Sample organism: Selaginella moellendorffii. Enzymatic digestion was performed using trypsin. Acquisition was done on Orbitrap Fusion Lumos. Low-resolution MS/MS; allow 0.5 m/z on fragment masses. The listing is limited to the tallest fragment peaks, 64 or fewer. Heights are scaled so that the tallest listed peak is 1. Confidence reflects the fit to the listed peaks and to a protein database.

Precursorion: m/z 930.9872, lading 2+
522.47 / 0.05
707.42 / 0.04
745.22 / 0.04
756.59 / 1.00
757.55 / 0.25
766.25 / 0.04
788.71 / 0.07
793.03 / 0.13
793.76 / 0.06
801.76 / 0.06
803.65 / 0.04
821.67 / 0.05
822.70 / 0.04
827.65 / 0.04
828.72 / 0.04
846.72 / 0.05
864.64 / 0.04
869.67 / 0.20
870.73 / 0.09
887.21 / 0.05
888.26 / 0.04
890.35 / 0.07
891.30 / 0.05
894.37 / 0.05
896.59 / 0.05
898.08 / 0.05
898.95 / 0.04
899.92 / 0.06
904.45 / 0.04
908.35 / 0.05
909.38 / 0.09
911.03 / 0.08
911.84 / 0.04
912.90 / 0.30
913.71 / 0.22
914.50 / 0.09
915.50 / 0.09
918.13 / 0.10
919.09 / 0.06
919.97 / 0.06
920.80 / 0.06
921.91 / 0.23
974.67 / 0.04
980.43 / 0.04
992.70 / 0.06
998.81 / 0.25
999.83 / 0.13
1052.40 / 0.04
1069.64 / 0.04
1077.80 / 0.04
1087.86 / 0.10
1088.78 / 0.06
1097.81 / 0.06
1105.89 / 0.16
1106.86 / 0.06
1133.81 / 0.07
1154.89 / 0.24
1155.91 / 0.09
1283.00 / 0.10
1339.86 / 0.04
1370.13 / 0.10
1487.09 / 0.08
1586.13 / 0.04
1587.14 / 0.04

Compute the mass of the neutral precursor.
(m/z − 1.00728) × 2 = 1859.960 Da.

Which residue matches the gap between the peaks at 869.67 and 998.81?
For a gap of 129.14, the match is glutamate (E), with residue mass 129.04.

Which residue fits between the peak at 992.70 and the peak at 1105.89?
Measured gap 113.19 versus residue mass 113.08: a match to leucine or isoleucine (L/I).

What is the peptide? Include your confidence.
LYSQSQGVEIPHFVTR (prob. 99%)

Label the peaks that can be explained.
522.47: y4+, 707.42: b6+, 756.59: y6+, 757.55: y6+ M+1, 793.03: y14++, 846.72: b8-NH3+, 869.67: y7+, 870.73: y7+ M+1, 974.67: b9-H2O+, 992.70: b9+, 998.81: y8+, 999.83: y8+ M+1, 1077.80: a10+, 1087.86: b10-H2O+, 1097.81: y9+, 1105.89: b10+, 1106.86: b10+ M+1, 1154.89: y10+, 1155.91: y10+ M+1, 1283.00: y11+, 1339.86: b12+, 1370.13: y12+, 1487.09: b13+, 1586.13: b14+, 1587.14: b14+ M+1

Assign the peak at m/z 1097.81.
That's y9+ at m/z 1097.81, in other words the last 9 residues (VEIPHFVTR), charge 1+.

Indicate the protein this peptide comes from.
Aldehyde dehydrogenase domain-containing protein (SELMODRAFT_233128, D8S4T8), residues 108 to 123; it is shared, with other genes numbering 1.

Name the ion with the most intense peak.
Peak m/z 756.59 -> y6+: the last 6 residues (PHFVTR), charge 1+.

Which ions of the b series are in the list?
b6, b9, b10, b12, b13 and b14.